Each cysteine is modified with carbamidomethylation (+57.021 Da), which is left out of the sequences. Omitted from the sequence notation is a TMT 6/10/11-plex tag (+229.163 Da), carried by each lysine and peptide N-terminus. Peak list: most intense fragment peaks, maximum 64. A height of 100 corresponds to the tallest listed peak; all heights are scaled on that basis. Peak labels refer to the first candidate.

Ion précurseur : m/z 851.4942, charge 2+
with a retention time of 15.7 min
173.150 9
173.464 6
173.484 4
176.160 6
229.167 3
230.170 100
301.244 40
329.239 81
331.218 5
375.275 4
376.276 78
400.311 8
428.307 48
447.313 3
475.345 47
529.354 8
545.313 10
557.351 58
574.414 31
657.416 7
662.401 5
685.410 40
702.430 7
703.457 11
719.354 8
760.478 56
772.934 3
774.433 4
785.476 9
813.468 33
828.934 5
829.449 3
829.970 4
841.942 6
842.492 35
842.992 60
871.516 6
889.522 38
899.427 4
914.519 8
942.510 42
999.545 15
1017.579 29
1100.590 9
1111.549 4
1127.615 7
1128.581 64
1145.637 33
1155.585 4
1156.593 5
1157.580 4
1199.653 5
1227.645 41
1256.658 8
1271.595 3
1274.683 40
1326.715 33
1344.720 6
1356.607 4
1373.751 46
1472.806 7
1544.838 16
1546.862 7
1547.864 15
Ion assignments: 376.28 = y1 +K, 475.35 = y2 +V, 574.41 = y3 +V, 703.46 = y4 +E, 760.48 = y5 +G, 889.52 = y6 +E, 1017.58 = y7 +Q, 1145.64 = y8 +Q, 1274.68 = y9 +E, 1373.75 = y10 +V, 329.24 = b1 +V, 428.31 = b2 +V, 557.35 = b3 +E, 685.41 = b4 +Q, 813.47 = b5 +Q, 942.51 = b6 +E, 1128.58 = b8 +GE, 1227.65 = b9 +V, 1326.72 = b10 +V, 871.52 = y6-H2O, 1111.55 = b8-NH3, 301.24 = a1, 400.31 = a2, 529.35 = a3, 657.42 = a4, 785.48 = a5, 914.52 = a6, 1199.65 = a9, 842.49 = precursor-H2O 2+, 230.17 = cleaved tag, 842.99 = precursor-H2O 2+ isotope
Leading candidate: VVEQQEGEVVK
P(correct): 0.99
Elemental formula: C69[13C]8H130N16[15N]2O24
Calculated mass: 1700.9714 Da
Bond coverage: 10 of 10
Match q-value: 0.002
Protein: Uncharacterized protein (CHLRE_09g409350v5, A0A2K3DFI2)
Position in protein: 343-353
Protein's organism: Chlamydomonas reinhardtii
Observed mass: 1700.974 Da
Residues the ladder does not order: none

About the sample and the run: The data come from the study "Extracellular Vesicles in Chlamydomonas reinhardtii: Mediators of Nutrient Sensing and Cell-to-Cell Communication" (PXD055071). Sample: Chlamydomonas reinhardtii. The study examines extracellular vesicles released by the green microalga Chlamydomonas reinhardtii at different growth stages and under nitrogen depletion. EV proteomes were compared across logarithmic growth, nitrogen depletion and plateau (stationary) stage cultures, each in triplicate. Conditions of this sample: material: extracellular vesicles from culture medium. Proteins were subjected to digestion with trypsin. The spectra come from Orbitrap Fusion, and fragmentation was by HCD.